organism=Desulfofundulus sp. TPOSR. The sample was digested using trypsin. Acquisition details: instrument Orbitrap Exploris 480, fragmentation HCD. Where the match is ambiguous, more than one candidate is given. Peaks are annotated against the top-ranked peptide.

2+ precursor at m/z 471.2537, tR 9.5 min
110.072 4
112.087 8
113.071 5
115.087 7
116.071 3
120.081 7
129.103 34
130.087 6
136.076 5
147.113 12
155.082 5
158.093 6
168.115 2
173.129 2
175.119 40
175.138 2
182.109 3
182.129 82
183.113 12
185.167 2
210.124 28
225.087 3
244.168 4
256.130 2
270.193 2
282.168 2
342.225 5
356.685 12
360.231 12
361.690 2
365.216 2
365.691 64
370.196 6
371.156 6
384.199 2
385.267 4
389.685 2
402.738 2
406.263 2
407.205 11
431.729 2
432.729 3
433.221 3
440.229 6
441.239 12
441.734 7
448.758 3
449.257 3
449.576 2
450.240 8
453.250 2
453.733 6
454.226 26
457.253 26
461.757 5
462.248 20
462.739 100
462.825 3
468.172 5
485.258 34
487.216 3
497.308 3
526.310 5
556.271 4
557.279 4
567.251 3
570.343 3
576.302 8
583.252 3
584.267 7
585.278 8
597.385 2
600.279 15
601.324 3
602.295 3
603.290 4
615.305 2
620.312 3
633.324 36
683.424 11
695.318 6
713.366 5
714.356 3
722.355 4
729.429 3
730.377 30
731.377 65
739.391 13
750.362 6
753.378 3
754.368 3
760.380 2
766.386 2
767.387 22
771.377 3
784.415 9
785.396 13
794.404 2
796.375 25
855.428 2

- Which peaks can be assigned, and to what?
  112.087,Imm-R-NH3
120.081,Imm-F
136.076,Imm-Y
158.093,y1-NH3
168.115,b2-H2O
175.119,y1
342.225,b3
384.199,b6 2+
407.205,y6 2+
440.229,b4-NH3
457.253,b4
462.248,p-H2O 2+
462.739,p-NH3 2+
485.258,y3
583.252,y4-NH3
600.279,y4
603.290,b5-NH3
620.312,b5
739.391,a6
750.362,b6-NH3
767.387,b6
796.375,y6-NH3

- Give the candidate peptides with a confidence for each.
  KGRDYFR 95%

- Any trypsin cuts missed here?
  The count is 2, after K1 and R3.

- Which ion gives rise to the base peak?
  Assignment for m/z 462.739: p-NH3 2+, i.e. the whole peptide after loss of ammonia.